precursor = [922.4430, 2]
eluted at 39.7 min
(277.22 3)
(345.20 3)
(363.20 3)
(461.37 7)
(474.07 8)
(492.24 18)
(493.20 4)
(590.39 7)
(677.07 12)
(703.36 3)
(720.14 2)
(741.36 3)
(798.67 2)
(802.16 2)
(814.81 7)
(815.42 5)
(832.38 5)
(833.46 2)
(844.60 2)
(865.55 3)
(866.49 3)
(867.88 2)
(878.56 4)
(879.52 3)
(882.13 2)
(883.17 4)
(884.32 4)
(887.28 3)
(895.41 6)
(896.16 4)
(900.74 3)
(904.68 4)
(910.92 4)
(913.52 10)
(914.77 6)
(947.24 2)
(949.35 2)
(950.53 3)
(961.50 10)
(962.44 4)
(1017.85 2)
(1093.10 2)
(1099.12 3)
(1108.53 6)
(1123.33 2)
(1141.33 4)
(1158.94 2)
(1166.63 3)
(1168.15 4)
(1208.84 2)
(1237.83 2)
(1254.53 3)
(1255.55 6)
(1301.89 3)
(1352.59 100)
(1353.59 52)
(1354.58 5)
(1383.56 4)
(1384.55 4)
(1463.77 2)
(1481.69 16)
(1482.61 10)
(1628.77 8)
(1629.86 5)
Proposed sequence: NTFEPFFEEIESNLK, 99%
PTMs: none
Molecular formula: C85H122N18O28
Calculated mass: 1842.8676 Da
Bonds covered: 10 of 14
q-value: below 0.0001
Residues whose order the peaks leave open: N1-T2, S12-K15
Identified fragments: 1352.59 is y(11) | 1353.59 is y(11) M+1 | 492.24 is b(4) | 1481.69 is y(12) | 677.07 is y(11)++ | 1482.61 is y(12) M+1 | 961.50 is y(8) | 913.52 is prec-H2O++ | 1628.77 is y(13) | 814.81 is y(13)++ | 461.37 is y(4) | 590.39 is y(5) | 1255.55 is y(10) | 1108.53 is y(9) | 832.38 is y(7) | 1629.86 is y(13) M+1 | 815.42 is y(7)-NH3 | 493.20 is b(4) M+1 | 1141.33 is b(9) | 1384.55 is b(11) M+1 | 1383.56 is b(11) | 962.44 is y(8) M+1 | 1254.53 is b(10) | 345.20 is b(3)-H2O | 741.36 is y(12)++ | 363.20 is b(3) | 703.36 is y(6) | 1463.77 is y(12)-H2O | 833.46 is y(7) M+1

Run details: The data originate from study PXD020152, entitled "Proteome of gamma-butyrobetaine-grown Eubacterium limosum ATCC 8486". The sample comes from Eubacterium limosum. The sample: strain: ATCC 8486; genome: CP019962.1; material: cells; treatment: gamma-butyrobetaine as growth substrate; dose: 50 mM; medium: defined anaerobic low salt medium. Proteins were subjected to digestion with trypsin. These spectra were measured on Orbitrap Fusion. MS2 resolution: low (0.5 m/z tolerance).